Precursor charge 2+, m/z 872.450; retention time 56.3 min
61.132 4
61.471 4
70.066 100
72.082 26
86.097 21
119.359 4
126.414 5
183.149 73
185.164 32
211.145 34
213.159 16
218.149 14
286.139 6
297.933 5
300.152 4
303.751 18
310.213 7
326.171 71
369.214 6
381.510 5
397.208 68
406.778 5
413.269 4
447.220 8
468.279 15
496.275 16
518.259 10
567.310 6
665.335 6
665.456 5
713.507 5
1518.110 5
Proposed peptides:
- VLPIDAVAADNFANDAK: probable, 90%
PTMs: none
Chemical formula: C77H122N20O26
Calculated mass: 1742.8839 Da
Explained intensity: 66%
Cleavages seen: 6 of 16
Protein match: Phosphoglycerate kinase (pgk, A0A3F3H4C0)
Location: 269-285
Termini: one end was not made by the enzyme
Residues the ladder does not order: V1-L2, I4-N11, N14-D15, A16-K17
Fragment annotation:
61.132 4 ?
61.471 4 ?
70.066 100 imm P
72.082 26 imm V
86.097 21 imm L/I
119.359 4 ?
126.414 5 ?
183.149 73 ?
185.164 32 a2
211.145 34 ?
213.159 16 b2
218.149 14 y2
286.139 6 internal DAV
297.933 5 ?
300.152 4 ?
303.751 18 ?
310.213 7 b3
326.171 71 internal PID
369.214 6 ?
381.510 5 ?
397.208 68 internal PIDA
406.778 5 ?
413.269 4 ?
447.220 8 y4
468.279 15 ?
496.275 16 internal PIDAV
518.259 10 y5
567.310 6 ?
665.335 6 y6
665.456 5 ?
713.507 5 ?
1518.110 5 ?

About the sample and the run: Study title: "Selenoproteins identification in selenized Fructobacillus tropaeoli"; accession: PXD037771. Material from Fructobacillus tropaeoli was analysed. Recorded for this sample: strain: CRL 2034; material: cell-free extract; medium: MRSf; time: 24 h growth; extract: size-exclusion chromatography selenium peak fraction, trypsin digest. The protein sample was treated with trypsin for digestion. Fragmentation by HCD; spectra measured on Q Exactive HF.